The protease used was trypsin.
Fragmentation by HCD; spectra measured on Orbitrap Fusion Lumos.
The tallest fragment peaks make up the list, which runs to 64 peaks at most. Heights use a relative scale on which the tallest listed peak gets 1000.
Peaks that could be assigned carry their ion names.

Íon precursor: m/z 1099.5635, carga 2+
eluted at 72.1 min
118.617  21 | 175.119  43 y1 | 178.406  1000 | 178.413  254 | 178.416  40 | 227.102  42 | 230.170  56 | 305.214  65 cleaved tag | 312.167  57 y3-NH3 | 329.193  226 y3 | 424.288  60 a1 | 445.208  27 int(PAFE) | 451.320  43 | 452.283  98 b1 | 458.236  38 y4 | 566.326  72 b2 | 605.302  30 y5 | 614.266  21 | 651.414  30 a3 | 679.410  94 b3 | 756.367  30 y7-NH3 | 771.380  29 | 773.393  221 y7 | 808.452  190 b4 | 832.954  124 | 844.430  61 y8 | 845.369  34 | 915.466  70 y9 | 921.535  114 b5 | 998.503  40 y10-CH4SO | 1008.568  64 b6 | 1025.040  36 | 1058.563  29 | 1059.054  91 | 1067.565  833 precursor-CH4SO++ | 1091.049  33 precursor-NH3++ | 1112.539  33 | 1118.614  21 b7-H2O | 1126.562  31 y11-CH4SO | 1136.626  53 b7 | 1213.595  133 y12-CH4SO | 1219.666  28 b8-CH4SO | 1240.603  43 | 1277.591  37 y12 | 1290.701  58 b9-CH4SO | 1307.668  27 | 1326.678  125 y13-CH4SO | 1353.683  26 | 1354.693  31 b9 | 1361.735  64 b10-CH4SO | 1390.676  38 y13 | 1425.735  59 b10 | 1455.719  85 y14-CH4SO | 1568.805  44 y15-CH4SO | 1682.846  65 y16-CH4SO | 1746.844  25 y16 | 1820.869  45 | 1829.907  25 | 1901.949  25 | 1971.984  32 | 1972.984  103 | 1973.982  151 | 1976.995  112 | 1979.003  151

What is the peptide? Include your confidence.
(tmtpro)-FNLELSQM(ox)AAPAFEPGR 99%